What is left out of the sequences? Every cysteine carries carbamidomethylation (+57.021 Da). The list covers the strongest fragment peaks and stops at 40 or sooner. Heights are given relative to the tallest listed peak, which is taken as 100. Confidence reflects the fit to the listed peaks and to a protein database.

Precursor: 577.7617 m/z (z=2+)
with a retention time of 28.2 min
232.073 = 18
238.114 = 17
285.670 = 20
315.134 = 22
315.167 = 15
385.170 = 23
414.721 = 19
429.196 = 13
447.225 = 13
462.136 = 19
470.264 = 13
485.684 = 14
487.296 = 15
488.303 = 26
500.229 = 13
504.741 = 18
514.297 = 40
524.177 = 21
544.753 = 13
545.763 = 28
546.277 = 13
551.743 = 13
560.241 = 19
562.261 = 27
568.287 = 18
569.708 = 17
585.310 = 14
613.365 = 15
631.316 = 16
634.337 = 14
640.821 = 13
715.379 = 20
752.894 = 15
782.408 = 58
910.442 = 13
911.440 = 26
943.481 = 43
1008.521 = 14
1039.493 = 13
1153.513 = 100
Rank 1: DEEFM[+15.9949]LAQR
How sure: strong
Mods: oxidation on M5
Formula: C48H75N13O18S
Monoisotopic mass: 1153.5074 Da
Precursor error: +1.3 ppm
Cleavages seen: 4 of 8
Taxon: Caulobacter vibrioides
Measured neutral mass: 1153.509 Da
Order not shown by the fragments: E3-F4, L6-R9
Ion assignments:
545.763 precursor-CH4SO 2+
487.296 y4
634.337 y5
1039.493 y8
910.442 y7
470.264 y4-NH3

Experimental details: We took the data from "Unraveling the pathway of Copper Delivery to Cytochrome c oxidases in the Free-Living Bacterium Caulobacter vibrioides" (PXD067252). Organism(s): Caulobacter vibrioides NA1000. Sample details: strain: NA1000; material: whole cells. Digestion: trypsin. The instrument used was timsTOF Pro.